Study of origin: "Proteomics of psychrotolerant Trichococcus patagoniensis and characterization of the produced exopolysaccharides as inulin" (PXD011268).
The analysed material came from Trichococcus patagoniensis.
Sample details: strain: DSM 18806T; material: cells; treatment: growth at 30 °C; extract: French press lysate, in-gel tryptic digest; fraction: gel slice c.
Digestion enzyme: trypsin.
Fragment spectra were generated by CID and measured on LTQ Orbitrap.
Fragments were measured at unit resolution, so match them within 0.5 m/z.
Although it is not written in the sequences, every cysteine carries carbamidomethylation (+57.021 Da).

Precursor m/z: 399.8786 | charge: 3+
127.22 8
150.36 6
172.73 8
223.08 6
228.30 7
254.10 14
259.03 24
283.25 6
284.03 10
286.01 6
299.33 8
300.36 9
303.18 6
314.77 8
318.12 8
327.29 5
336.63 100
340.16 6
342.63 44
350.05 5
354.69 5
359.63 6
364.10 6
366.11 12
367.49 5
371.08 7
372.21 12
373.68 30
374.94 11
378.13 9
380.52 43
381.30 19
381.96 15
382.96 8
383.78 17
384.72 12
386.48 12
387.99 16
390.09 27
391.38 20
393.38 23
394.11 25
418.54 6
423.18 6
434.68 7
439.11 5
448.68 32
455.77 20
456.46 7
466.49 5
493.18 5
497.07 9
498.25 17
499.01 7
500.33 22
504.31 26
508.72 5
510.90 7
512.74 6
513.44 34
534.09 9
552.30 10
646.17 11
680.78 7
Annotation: 254.10 = y6(3+); 284.03 = b3-H2O; 303.18 = y2; 342.63 = y8(3+); 380.52 = y6(2+); 394.11 = precursor-H2O(3+); 439.11 = b4; 448.68 = y7(2+) or b8(2+); 500.33 = y4-NH3; 513.44 = y8(2+); 552.30 = b5
Best match: GDEHIELTKR
Estimated confidence: very likely
Chemical formula: C50H84N16O18
Monoisotopic mass: 1196.6149 Da
Explained intensity: 27%
Backbone bonds with an ion: 4 of 9
Protein: DNA-binding response OmpR family regulator (C8U37_10722, A0A2T5ILF3)
Location: 155-164
Protein's organism: Trichococcus patagoniensis